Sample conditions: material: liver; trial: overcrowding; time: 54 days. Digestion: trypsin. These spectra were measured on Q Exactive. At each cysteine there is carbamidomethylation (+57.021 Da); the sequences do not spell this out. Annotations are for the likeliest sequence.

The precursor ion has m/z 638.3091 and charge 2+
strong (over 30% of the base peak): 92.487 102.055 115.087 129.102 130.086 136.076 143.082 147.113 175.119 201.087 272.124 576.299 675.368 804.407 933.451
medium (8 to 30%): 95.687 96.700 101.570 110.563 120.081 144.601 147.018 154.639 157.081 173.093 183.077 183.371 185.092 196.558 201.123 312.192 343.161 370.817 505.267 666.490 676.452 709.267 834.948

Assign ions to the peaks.
b2 = 143.082, y1-H2O = 129.102, b3 = 272.124, a2 = 115.087, y1 = 147.113, int(AE) = 201.087, y7 = 675.368, y6 = 576.299, y9 = 933.451, y8 = 804.407, imm(E) = 102.055, y1-NH3 = 130.086, int(AT) = 173.093, int(AE-H2O) = 183.077, y5 = 505.267, y2-NH3 = 201.123, b4 = 343.161

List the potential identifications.
* AAEAEEVATDAAK - 99%

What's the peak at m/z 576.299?
That's y6 at m/z 576.299, in other words the last 6 residues (ATDAAK), charge 1+.